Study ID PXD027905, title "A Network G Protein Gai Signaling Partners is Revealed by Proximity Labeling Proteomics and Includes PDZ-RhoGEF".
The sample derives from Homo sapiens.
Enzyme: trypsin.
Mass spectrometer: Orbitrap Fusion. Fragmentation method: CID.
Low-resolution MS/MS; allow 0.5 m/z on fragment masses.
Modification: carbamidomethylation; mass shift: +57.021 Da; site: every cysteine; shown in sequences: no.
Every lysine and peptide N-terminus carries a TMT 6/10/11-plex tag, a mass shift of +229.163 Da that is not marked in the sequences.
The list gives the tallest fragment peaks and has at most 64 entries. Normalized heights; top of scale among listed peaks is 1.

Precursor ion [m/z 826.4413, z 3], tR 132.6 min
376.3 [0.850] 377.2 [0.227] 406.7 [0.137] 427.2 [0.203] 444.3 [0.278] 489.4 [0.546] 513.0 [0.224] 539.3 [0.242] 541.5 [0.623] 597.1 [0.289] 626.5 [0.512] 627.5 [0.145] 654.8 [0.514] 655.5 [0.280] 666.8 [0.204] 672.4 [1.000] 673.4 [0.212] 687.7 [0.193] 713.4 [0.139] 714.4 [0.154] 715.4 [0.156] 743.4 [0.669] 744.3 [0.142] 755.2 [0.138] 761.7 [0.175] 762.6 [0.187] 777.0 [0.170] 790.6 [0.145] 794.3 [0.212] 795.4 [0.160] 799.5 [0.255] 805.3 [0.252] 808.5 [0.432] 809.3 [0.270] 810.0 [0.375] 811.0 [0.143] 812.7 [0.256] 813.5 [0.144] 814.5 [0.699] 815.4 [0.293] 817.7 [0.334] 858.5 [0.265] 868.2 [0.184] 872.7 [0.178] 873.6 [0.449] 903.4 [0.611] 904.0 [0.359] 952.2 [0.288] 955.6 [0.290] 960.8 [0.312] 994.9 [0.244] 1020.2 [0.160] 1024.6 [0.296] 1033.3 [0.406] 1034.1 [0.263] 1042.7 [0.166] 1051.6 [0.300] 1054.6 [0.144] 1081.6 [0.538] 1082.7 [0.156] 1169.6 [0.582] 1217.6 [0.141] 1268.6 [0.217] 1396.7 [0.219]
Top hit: VDIN[Deamidated]APDVDVQGPDWHLK - 98%
Mods: deamidation on N4
Calculated mass: 2476.3004 Da
Explained intensity: 58%
Backbone bonds with an ion: 14 of 17
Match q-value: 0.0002
Protein: Neuroblast differentiation-associated protein AHNAK (AHNAK, Q09666)
Neutral mass: 2476.302 Da
Order not shown by the fragments: V1-D2, P6-D7, P13-D14
Peak assignments: 672.4 b4; 376.3 y1; 743.4 b5; 541.5 y7²⁺; 903.4 y14²⁺; 1169.6 b9; 489.4 y2; 1081.6 y7; 654.8 y9²⁺; 626.5 y3; 960.8 y15²⁺; 1051.6 b17²⁺; 1024.6 y6; 955.6 b7; 952.2 y15-H2O²⁺; 444.3 b2; 812.7 y4; 994.9 b16²⁺; 539.3 b3-H2O; 377.2 y1 isotope; 513.0 y6²⁺; 1396.7 b11; 1268.6 b10; 673.4 b4 isotope; 868.2 y13²⁺; 1042.7 b17-H2O²⁺; 1082.7 y7 isotope; 715.4 a5; 627.5 y3 isotope; 813.5 y4 isotope; 1054.6 b8; 744.3 b5 isotope